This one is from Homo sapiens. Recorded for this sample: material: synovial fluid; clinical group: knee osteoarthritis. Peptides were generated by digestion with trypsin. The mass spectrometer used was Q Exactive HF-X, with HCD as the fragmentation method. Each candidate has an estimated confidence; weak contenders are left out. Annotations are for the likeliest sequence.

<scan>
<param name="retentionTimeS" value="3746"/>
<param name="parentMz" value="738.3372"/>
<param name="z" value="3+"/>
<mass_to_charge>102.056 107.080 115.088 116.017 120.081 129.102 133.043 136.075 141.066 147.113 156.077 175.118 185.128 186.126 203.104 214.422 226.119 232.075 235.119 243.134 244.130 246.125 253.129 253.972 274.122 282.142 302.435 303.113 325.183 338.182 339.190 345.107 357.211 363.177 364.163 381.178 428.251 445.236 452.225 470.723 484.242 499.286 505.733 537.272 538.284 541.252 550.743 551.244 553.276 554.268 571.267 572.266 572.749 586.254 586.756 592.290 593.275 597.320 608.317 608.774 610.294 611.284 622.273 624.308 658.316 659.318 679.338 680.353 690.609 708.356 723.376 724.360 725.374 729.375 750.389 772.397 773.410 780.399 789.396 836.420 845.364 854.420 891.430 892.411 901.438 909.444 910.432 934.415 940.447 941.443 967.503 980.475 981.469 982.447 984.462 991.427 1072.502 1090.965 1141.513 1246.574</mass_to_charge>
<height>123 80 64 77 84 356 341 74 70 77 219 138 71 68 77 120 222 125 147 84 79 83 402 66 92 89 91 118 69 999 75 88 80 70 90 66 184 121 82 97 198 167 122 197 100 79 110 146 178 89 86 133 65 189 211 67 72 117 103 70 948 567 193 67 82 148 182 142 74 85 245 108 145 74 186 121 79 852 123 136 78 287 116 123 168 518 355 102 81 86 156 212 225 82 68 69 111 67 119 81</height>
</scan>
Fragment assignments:
102.056,immonium E
133.043,immonium C(cam)
136.075,immonium Y
175.118,y1+
226.119,b2-H2O+
244.130,b2+
303.113,internal AAC[Carbamidomethyl]
338.182,y2+
357.211,b3+
428.251,b4+
452.225,y3+
499.286,b5+
553.276,y4+
592.290,y5-H2O+
593.275,y5-NH3+
610.294,y5+
659.318,b6+
723.376,y6+
772.397,b7+
780.399,y7+
891.430,y8-H2O+
892.411,y8-NH3+
901.438,b8+
909.444,y8+
940.447,b9-H2O+
941.443,b9-NH3+
980.475,y9+
Candidates: {"DKLAAC[Carbamidomethyl]LEGN[Deamidated]C[Carbamidomethyl]AEGLGTNYR": "probable, 90%"}
Formula: C90H145N27O34S2
Calculated mass: 2211.9889 Da
Mass error: +0.4 ppm
Protein match: Prothrombin (F2, P00734)
Location: 98-117
Observed mass: 2211.990 Da
Residues the ladder does not order: D1-K2, G9-C11